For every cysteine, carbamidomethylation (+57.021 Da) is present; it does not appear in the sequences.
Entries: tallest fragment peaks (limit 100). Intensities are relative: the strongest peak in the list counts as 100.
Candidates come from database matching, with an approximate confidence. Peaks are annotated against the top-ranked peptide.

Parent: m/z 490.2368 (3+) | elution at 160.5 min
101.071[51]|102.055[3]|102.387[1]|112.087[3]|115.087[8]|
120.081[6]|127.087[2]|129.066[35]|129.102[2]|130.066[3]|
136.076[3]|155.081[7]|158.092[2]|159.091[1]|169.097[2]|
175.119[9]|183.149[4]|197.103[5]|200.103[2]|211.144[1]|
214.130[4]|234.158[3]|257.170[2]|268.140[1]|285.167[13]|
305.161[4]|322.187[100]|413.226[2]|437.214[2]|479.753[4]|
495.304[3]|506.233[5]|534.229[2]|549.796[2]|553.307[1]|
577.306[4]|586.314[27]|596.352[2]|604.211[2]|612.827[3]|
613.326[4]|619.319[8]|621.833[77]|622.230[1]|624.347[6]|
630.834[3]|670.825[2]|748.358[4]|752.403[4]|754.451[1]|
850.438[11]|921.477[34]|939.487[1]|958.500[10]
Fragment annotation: y1 175.119; y2 322.187; y3 437.214; y4 604.211; y11^2+ 670.825; b2 129.066; b3 200.103; b5 413.226; b8 752.403; y1-NH3 158.092; y2-NH3 305.161; y4-H3PO4 506.233; y5-H3PO4 619.319; y6-H3PO4 748.358; y8-H3PO4 958.500; y8-H3PO4^2+ 479.753; y10-H3PO4^2+ 586.314; y11-H3PO4^2+ 621.833; a2 101.071; internal PL-CO 183.149; internal PL 211.144; internal GR 214.130; internal AGR 285.167; imm(E) 102.055; imm(R-NH3) 112.087; imm(F) 120.081
Peptide candidates: {"GAAGRPLELS[Phospho]DFR": "confident"}
Mods: phosphorylation on S10 | Elemental formula: C60H98N19O22P | Calculated mass: 1467.6871 Da | Intensity explained: 76% | Cleavages seen: 8 of 12 | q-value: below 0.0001 | Protein's organism: Homo sapiens

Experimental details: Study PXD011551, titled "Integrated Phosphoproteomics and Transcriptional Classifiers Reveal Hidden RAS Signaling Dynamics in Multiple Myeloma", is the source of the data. Sample organism: Homo sapiens. Experimental condition: health: multiple myeloma; strain: MM.1S; extract: phosphopeptide enrichment (Fe3+-IMAC). Proteolysis: trypsin. MS instrument: Q Exactive Plus | fragmentation: HCD.